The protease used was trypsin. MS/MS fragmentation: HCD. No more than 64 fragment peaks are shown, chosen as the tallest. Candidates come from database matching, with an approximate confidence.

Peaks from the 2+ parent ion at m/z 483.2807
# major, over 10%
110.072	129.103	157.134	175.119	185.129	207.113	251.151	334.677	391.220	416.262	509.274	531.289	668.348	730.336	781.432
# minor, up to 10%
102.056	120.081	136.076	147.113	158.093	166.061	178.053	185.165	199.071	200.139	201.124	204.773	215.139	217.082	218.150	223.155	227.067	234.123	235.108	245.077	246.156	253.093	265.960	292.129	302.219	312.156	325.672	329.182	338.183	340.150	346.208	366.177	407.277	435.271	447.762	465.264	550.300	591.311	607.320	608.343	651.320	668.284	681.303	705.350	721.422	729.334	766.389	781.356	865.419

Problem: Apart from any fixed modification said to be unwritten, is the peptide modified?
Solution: No modifications to list.

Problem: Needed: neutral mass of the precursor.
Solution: 964.547 Da, which is the difference m/z − 1.00728 multiplied by 2.

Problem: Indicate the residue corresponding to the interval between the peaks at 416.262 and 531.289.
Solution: Taking the difference yields 115.027, in agreement with aspartate (D), residue mass 115.027.

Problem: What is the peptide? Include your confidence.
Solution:
* ALIHDGLAR | almost certain, 99%

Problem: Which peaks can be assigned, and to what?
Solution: y6^2 (334.677), y6 (668.348), y5 (531.289), y4 (416.262), immonium H (110.072), y7^2 (391.220), y7 (781.432), a2 (157.134), b2 (185.129), y1 (175.119), internal-IH (251.151), internal-HD (253.093), y8^2 (447.762), internal-IH-CO (223.155), y6-NH3 (651.320), y6-H2O^2 (325.672), y1-NH3 (158.093), internal-IHD (366.177), b4 (435.271), y2 (246.156), b5 (550.300), a4 (407.277), b6 (607.320)

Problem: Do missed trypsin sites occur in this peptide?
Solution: It has none.

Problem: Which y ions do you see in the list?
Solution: y1, y2, y4, y5, y6, y7 and y8.